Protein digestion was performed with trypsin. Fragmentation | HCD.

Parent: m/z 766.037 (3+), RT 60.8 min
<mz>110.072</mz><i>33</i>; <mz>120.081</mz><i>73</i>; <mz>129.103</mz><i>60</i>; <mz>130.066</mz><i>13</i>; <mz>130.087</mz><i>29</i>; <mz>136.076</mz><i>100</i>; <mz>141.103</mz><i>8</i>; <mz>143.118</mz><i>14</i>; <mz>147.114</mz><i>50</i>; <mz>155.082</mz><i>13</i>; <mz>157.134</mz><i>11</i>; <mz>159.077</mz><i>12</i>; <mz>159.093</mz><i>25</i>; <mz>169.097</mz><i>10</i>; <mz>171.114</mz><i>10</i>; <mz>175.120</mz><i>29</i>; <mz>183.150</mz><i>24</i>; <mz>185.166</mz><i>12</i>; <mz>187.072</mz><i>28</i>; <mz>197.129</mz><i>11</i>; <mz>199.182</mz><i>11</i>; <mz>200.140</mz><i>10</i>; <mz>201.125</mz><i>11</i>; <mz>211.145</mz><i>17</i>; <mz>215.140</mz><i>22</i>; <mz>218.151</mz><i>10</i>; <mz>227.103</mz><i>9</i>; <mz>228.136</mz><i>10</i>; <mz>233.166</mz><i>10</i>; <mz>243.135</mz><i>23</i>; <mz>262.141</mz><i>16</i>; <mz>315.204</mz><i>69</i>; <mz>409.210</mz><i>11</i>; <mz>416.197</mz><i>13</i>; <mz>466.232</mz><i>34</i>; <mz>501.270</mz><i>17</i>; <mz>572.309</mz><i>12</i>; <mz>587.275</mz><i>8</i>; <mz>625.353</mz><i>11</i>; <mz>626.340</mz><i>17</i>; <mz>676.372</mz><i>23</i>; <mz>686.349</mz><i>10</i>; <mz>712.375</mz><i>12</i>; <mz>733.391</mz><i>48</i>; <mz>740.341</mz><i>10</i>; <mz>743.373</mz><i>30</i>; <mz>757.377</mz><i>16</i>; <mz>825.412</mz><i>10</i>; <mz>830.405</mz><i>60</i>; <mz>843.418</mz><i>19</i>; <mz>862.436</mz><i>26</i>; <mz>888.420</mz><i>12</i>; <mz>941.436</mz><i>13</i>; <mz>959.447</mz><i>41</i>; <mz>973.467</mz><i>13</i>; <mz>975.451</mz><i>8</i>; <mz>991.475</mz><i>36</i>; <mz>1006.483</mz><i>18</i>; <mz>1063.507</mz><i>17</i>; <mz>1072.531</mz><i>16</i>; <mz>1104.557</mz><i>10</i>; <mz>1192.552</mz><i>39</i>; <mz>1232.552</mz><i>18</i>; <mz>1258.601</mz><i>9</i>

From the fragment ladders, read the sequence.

Taking the precursor at m/z 766.037 with its charge of 3+, we get a neutral mass of 2295.089 Da.

From the C-terminus, the y series, with water plus one proton (19.018) as its origin:
y1 147.114: +128.096 = K
y2 262.141: +115.027 = D
y3 409.210: +147.069 = F
y4 466.232: +57.022 = G
y6 676.372: +210.140 = a gap (could be L/I + P, in either order)
y7 733.391: +57.019 = G
y8 862.436: +129.045 = E
y9 991.475: +129.039 = E
y10 1104.557: +113.082 = L/I
Step from the last y ion to MH+: 1191.54 = a gap of unknown composition

b series from the N-terminal end, starting value H+ (1.007):
b? 625.353: +624.346 = a gap of unknown composition
b? 712.375: +87.022 = S
b? 843.418: +131.043 = M
b? 1006.483: +163.065 = Y
b? 1063.507: +57.024 = G
b? 1192.552: +129.045 = E

Partial sequence: [624.346 Da]SMYGELEEG[210.140 Da]GFDK. Leu and Ile weigh the same, so both are written L.

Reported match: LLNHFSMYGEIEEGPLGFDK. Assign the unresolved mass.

624.346 = LLNHF (calculated 624.338)
210.140 = PL (calculated 210.137)
Calculated mass 2295.088 Da; observed 2295.089 Da.

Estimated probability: 99%
Annotation:
Imm-Y	136.076
Imm-F	120.081
y1-H2O	129.103
y1	147.114
y7	733.391
b10	1192.552
y9	991.475
y4	466.232
Imm-H	110.072
y1-NH3	130.087
GE internal	187.072
y8	862.436
PL-CO internal	183.150
EI internal	243.135
y6	676.372
EI-CO internal	215.140
b7	843.418
b8	1006.483
b9	1063.507
PL internal	211.145
y2	262.141
LG-CO internal	143.118
y9-H2O	973.467
GP internal	155.082
b6	712.375
GE-CO internal	159.077
a2	199.182
y3	409.210
b5	625.353
LN internal	228.136
LG internal	171.114
y10	1104.557
b7-H2O	825.412
LN-CO internal	200.140